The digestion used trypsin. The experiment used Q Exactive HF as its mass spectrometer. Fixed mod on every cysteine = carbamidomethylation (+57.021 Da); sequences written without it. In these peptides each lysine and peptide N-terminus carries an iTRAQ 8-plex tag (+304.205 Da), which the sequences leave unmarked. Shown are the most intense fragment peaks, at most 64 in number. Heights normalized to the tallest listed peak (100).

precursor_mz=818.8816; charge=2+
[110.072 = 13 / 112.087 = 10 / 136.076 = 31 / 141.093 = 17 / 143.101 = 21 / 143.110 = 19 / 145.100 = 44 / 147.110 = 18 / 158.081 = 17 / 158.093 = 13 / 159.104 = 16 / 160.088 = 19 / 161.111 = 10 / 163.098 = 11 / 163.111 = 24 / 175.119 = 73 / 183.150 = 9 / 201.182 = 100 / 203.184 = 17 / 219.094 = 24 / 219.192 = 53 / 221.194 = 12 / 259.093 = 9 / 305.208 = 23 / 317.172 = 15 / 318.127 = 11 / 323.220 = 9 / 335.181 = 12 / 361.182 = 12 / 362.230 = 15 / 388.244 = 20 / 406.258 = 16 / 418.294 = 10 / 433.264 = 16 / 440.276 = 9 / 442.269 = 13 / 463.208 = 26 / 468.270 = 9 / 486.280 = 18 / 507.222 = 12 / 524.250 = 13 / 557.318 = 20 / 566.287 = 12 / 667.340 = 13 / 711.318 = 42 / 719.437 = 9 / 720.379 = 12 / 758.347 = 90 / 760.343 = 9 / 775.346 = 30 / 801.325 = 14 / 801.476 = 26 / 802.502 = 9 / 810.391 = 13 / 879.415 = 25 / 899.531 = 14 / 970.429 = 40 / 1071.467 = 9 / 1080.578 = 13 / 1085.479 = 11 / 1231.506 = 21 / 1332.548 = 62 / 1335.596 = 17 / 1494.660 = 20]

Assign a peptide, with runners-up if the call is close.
{"TCTPDYAYGER": "99%"}

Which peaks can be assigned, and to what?
175.119 (y1) | 361.182 (y3) | 524.250 (y4) | 758.347 (y6) | 970.429 (y8) | 1071.467 (y9) | 1231.506 (y10) | 406.258 (b1) | 566.287 (b2) | 667.340 (b3) | 879.415 (b5) | 158.093 (y1-NH3) | 507.222 (y4-NH3) | 112.087 (R-NH3 immonium) | 136.076 (Y immonium)

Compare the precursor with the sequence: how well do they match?
The calculated m/z is 818.8826, so the error is -1.2 ppm.

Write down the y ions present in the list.
y1, y3, y4, y6, y8, y9 and y10.

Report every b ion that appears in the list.
b1, b2, b3 and b5.